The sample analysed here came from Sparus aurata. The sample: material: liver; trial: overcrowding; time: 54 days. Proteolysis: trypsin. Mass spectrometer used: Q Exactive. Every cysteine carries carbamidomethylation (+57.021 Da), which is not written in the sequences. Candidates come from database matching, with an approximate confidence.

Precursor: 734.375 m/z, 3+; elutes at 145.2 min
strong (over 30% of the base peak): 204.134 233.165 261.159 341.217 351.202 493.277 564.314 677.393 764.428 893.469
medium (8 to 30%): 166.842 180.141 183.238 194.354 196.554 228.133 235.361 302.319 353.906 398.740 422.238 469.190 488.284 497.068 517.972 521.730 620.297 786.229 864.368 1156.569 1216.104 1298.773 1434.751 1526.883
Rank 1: LFIGGLSFETNEESLAAAFGK, firm
Modified residues: none; Chemical formula: C101H153N23O32; Monoisotopic mass: 2200.1052 Da; Backbone bonds with an ion: 10 of 20; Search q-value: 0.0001; Protein: Cold inducible RNA binding protein a (cirbpa, A0A671WTP3)
Peak annotations:
- y2, 204.134
- internal IGG, 228.133
- a2, 233.165
- b2, 261.159
- internal IGGL, 341.217
- y3, 351.202
- y4, 422.238
- b5, 488.284
- y5, 493.277
- y6, 564.314
- y7, 677.393
- y8, 764.428
- y9, 893.469